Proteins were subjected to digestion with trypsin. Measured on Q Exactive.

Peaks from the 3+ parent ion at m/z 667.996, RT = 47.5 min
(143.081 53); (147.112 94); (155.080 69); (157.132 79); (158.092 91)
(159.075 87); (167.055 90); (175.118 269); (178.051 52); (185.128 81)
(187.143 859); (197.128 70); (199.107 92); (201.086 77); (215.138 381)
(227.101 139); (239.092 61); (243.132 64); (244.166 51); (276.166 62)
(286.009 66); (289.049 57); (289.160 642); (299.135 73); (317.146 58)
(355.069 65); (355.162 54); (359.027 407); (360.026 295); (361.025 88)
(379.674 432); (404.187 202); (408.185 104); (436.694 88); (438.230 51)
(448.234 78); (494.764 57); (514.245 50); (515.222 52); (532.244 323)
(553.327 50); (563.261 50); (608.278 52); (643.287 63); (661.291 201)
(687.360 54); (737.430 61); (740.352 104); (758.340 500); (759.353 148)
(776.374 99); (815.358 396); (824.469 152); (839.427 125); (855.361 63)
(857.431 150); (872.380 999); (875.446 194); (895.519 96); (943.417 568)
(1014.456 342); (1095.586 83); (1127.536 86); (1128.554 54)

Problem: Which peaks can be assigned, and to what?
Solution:
175.12	y1 +R
289.16	y3 +GG
404.19	y4 +D
532.24	y5 +Q
661.29	y6 +E
758.34	y7 +P
379.67	y7^2
815.36	y8 +G
408.19	y8^2
872.38	y9 +G
436.69	y9^2
943.42	y10 +A
1014.46	y11 +A
1127.54	y12 +L
215.14	b2 +TL
776.37	b8
875.45	b9 +V
158.09	y1-NH3
515.22	y5-NH3
855.36	y9-NH3
197.13	b2-H2O
514.25	b5-NH3
759.35	b8-NH3
857.43	b9-H2O
187.14	a2
143.08	int. AA
155.08	int. GP
157.13	int. LA-CO
159.08	int. SA
185.13	int. LA
199.11	int. PE-CO
227.10	int. PE
299.14	int. STQ-H2O
317.15	int. STQ
355.16	int. PEQ

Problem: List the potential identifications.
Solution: TLSTQSSAVLAAGGPEQDGGR
Reliability: high

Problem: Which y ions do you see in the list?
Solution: y1, y3, y4, y5, y6, y7, y8, y9, y10, y11 and y12.

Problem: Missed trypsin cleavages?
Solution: Count: 0.

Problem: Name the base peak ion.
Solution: m/z 872.380 is labelled y9, which refers to the last 9 residues (GGPEQDGGR), charge 1+.

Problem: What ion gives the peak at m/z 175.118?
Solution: The peak at m/z 175.118 comes from y1, that is, the last residue (R), charge 1+.